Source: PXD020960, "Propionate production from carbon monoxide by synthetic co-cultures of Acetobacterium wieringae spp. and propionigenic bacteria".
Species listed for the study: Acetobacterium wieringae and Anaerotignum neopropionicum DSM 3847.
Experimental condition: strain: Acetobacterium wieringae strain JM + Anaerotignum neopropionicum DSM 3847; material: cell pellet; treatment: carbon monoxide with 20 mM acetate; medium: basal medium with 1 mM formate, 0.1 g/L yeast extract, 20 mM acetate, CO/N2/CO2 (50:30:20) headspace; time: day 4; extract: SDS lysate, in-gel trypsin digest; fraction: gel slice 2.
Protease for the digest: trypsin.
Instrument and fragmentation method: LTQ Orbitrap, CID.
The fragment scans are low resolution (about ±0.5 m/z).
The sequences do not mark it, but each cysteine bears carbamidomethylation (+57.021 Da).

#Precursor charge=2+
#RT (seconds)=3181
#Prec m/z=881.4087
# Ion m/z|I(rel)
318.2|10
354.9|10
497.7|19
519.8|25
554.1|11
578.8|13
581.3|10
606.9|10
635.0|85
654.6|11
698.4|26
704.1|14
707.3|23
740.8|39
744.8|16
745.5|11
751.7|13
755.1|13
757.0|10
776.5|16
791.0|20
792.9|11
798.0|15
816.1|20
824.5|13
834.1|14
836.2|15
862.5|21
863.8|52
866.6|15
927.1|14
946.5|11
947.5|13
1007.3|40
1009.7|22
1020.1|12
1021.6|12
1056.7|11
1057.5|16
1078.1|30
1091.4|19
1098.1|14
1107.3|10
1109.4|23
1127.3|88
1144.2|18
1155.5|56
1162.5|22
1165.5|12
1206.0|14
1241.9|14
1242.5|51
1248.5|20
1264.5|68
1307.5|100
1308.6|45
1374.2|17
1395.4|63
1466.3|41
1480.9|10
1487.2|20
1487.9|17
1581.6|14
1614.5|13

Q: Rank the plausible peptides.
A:
* VCFLDPFQGTVMANY (0.99)

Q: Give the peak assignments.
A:
* 519.8 = b(4)
* 635.0 = b(5)
* 704.1 = a(6)
* 755.1 = y(7)
* 1007.3 = b(8)
* 1127.3 = y(10)
* 1165.5 = b(10)
* 1242.5 = y(11)
* 1264.5 = b(11)
* 1395.4 = b(12)
* 1466.3 = b(13)

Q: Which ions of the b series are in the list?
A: b4, b5, b8, b10, b11, b12 and b13.

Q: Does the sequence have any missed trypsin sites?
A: It has none.

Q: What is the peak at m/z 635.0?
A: m/z: 635.0 | Ion: b(5) | Description: the first 5 residues (VCFLD), charge 1+

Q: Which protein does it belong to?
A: ABC transporter substrate-binding protein (ACWI_18110, A0A1F2PH00, Acetobacterium wieringae), residues 147 to 161; number of other genes with the same peptide: 1.